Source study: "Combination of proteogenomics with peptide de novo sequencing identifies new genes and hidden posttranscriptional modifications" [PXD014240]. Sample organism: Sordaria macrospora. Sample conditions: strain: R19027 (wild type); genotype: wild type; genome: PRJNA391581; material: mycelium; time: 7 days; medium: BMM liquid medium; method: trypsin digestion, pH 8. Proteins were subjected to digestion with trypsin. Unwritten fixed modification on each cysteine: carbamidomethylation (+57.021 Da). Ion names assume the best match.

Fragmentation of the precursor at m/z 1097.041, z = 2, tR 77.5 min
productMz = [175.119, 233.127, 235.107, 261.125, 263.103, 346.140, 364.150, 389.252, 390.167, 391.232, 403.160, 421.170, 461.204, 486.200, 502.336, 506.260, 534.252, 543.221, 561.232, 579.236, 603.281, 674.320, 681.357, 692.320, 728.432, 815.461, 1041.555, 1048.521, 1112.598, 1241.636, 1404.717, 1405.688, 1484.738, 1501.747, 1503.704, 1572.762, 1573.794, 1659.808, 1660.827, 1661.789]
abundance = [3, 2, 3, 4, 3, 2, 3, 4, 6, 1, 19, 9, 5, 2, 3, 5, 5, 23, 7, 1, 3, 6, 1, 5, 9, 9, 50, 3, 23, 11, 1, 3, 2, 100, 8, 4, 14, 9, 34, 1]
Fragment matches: 1501.747 is y13 | 1041.555 is y9 | 1112.598 is y10 | 403.160 is b4-H2O | 1241.636 is y11 | 815.461 is y7 | 728.432 is y6 | 1659.808 is y15 | 421.170 is b4 | 674.320 is b7-H2O | 390.167 is internal PYE | 506.260 is a5 | 692.320 is b7 | 461.204 is internal APYE | 534.252 is b5 | 1572.762 is y14 | 261.125 is internal PY | 389.252 is y3 | 263.103 is b2 | 502.336 is y4 | 603.281 is b6-H2O | 364.150 is b3 | 235.107 is a2 | 175.119 is y1 | 233.127 is internal PY-CO | 346.140 is b3-H2O | 1484.738 is y13-NH3 | 1404.717 is y12
Interpretation: DFTGISAPYEAPESPEITIR
Conf.: 0.99
PTMs: none
Explained intensity: 76%
Cleavages seen: 15 of 19
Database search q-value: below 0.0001
Taxon: Sordaria macrospora
Measured neutral mass: 2192.067 Da
Order not fixed by the main ion series: D1-F2, P12-E13, P15-E16, T18-I19